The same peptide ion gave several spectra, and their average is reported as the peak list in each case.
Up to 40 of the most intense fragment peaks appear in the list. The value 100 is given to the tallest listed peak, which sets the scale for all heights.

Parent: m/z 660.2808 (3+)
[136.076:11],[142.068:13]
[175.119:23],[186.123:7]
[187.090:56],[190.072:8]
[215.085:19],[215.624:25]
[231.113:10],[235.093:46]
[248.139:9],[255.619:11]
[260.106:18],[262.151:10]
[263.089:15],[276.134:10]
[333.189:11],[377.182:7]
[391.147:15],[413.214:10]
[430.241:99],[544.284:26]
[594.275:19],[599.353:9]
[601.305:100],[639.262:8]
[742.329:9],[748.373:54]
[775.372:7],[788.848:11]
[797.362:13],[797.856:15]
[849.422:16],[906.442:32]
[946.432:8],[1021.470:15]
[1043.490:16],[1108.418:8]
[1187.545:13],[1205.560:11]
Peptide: MMQFMTM[+57.0215]DGTFGNPASR - low, 50% / MMQFM[+57.0215]TMDGTFGNPASR - low, 45%
Localization is not certain.
Protein match: Cysteine desulfurase IscS (iscS, P0A6B7)
What each peak is (first sequence):
[136.076:11] = unassigned,[142.068:13] = unassigned
[175.119:23] = y1+,[186.123:7] = unassigned
[187.090:56] = unassigned,[190.072:8] = unassigned
[215.085:19] = unassigned,[215.624:25] = y4++
[231.113:10] = unassigned,[235.093:46] = a2+
[248.139:9] = internal-QF-CO,[255.619:11] = unassigned
[260.106:18] = internal-MQ,[262.151:10] = y2+
[263.089:15] = b2+,[276.134:10] = internal-QF
[333.189:11] = y3+,[377.182:7] = unassigned
[391.147:15] = b3+,[413.214:10] = y4-NH3+
[430.241:99] = y4+,[544.284:26] = y5+
[594.275:19] = unassigned,[599.353:9] = unassigned
[601.305:100] = y6+,[639.262:8] = unassigned
[742.329:9] = unassigned,[748.373:54] = y7+
[775.372:7] = unassigned,[788.848:11] = unassigned
[797.362:13] = unassigned,[797.856:15] = unassigned
[849.422:16] = y8+,[906.442:32] = y9+
[946.432:8] = unassigned,[1021.470:15] = y10+
[1043.490:16] = unassigned,[1108.418:8] = unassigned
[1187.545:13] = unassigned,[1205.560:11] = unassigned

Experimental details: The biological source of the sample is Escherichia coli. Fragmentation was done with HCD.